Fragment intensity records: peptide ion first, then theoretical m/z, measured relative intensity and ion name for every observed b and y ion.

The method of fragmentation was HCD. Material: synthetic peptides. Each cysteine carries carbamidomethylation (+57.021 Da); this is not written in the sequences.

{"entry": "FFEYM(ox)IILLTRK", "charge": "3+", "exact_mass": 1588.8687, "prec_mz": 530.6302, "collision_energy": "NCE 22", "peakList": [[295.144, 17, "b2"], [315.719, 2, "y5++"], [372.261, 1, "y6++"], [404.262, 2, "y3"], [424.187, 3, "b3"], [502.320, 2, "y8++"], [517.346, 5, "y4"], [583.852, 14, "y9++"], [630.430, 10, "y5"], [648.373, 100, "y10++"], [721.907, 36, "y11++"], [734.285, 3, "b5"], [743.514, 2, "y6"], [847.370, 5, "b6"], [960.454, 1, "b7"]]}

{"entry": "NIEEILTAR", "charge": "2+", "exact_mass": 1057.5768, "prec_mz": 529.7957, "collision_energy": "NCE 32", "peakList": [[175.119, 5, "y1"], [228.134, 25, "b2"], [246.156, 4, "y2"], [347.204, 12, "y3"], [357.177, 8, "b3"], [460.288, 21, "y4"], [486.219, 5, "b4"], [573.372, 20, "y5"], [702.414, 32, "y6"], [813.435, 10, "b7"], [831.457, 100, "y7"]]}

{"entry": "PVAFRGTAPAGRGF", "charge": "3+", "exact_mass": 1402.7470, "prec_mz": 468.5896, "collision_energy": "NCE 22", "peakList": [[166.086, 2, "y1"], [197.128, 17, "b2"], [268.166, 2, "b3"], [302.664, 22, "y6++"], [338.182, 2, "y7++"], [365.206, 2, "b7++"], [400.724, 10, "b8++"], [436.230, 2, "y4"], [449.251, 1, "b9++"], [507.267, 3, "y5"], [568.802, 6, "y11++"], [604.320, 100, "y6"], [653.854, 28, "y13++"], [800.441, 4, "b8"]]}

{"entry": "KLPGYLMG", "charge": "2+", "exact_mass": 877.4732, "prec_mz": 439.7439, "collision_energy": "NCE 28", "peakList": [[207.080, 54, "y2"], [242.186, 15, "b2"], [320.164, 4, "y3"], [336.708, 6, "b6++"], [339.239, 1, "b3"], [396.261, 3, "b4"], [402.228, 4, "b7++"], [559.324, 42, "b5"], [637.301, 29, "y6"], [672.408, 100, "b6"], [803.448, 4, "b7"]]}

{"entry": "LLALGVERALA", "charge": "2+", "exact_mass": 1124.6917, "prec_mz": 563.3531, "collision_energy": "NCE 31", "peakList": [[203.139, 2, "y2"], [227.175, 70, "b2"], [298.213, 56, "b3"], [411.297, 2, "b4"], [414.751, 3, "y8++"], [426.769, 2, "b8++"], [430.277, 6, "y4"], [462.287, 2, "b9++"], [559.320, 15, "y5"], [658.388, 13, "y6"], [715.410, 100, "y7"], [828.494, 42, "y8"], [852.530, 2, "b8"], [899.531, 81, "y9"], [923.567, 6, "b9"], [1012.615, 7, "y10"]]}

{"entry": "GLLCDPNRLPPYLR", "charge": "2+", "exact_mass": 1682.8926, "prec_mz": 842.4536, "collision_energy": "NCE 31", "peakList": [[171.113, 1, "b2"], [175.119, 11, "y1"], [284.197, 2, "b3"], [548.319, 1, "y4"], [563.330, 100, "y9++"], [620.844, 2, "y10++"], [645.372, 11, "y5"], [758.456, 3, "y6"], [926.451, 3, "b8"], [1039.535, 5, "b9"], [1509.788, 3, "b13"]]}

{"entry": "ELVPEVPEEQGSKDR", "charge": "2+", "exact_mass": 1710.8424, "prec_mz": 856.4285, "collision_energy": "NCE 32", "peakList": [[175.119, 7, "y1"], [243.134, 39, "b2"], [342.202, 5, "b3"], [523.249, 20, "y9++"], [562.294, 3, "y5"], [568.298, 5, "b5"], [572.783, 14, "y10++"], [685.831, 43, "y12++"], [690.353, 6, "y6"], [735.365, 4, "y13++"], [819.396, 7, "y7"], [948.438, 4, "y8"], [1045.491, 100, "y9"], [1144.559, 12, "y10"], [1273.602, 5, "y11"], [1370.655, 53, "y12"], [1469.723, 1, "y13"]]}

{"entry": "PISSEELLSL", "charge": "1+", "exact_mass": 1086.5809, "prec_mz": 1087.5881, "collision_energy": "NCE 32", "peakList": [[211.144, 22, "b2"], [219.134, 3, "y2"], [298.176, 32, "b3"], [385.208, 13, "b4"], [514.251, 28, "b5"], [643.293, 100, "b6"], [756.377, 73, "b7"], [869.461, 15, "b8"], [956.494, 5, "b9"]]}

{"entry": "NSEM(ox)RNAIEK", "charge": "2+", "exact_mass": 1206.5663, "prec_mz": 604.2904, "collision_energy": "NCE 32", "peakList": [[147.113, 100, "y1"], [202.082, 18, "b2"], [276.155, 73, "y2"], [331.125, 6, "b3"], [374.656, 11, "b6++"], [389.239, 15, "y3"], [410.174, 38, "b7++"], [439.232, 14, "y7++"], [460.277, 6, "y4"], [503.753, 11, "y8++"], [531.238, 6, "b9++"], [547.269, 20, "y9++"], [574.320, 8, "y5"], [748.304, 8, "b6"], [819.341, 51, "b7"], [877.456, 11, "y7"], [932.425, 77, "b8"], [1061.468, 52, "b9"]]}